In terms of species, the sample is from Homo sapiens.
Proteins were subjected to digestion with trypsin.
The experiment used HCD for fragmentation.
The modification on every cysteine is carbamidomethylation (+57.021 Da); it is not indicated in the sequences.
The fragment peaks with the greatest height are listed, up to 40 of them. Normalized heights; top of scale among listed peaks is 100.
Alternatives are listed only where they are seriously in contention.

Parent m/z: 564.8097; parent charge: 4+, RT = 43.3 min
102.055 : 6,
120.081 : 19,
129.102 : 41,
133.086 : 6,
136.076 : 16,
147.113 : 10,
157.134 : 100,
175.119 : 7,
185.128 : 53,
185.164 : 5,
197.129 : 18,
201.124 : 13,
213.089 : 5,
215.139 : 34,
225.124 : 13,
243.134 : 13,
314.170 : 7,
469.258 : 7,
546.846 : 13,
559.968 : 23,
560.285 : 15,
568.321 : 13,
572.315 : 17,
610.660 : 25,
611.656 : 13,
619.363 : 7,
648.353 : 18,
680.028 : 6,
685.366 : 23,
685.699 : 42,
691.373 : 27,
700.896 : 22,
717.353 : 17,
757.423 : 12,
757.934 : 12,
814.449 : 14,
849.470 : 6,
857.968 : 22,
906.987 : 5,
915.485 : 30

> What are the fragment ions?
102.055 [imm E], 120.081 [imm F], 136.076 [imm Y], 157.134 [a2], 175.119 [y1], 185.128 [b2], 215.139 [int(LE-CO)], 225.124 [int(LE-H2O)], 243.134 [int(LE)], 314.170 [b3], 469.258 [y3], 568.321 [y4], 572.315 [y14(3+)], 610.660 [y15(3+)], 619.363 [y10(2+)], 648.353 [y16(3+)], 691.373 [y17(3+)], 700.896 [y11(2+)], 757.423 [y12(2+)], 814.449 [y13(2+)], 849.470 [y14-NH3(2+)], 857.968 [y14(2+)], 906.987 [y15-NH3(2+)], 915.485 [y15(2+)]

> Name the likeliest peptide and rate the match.
ALELDSNLYRIGQSKVFFR
Reliability: confident
Not ruled out: none close

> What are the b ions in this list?
b2 and b3.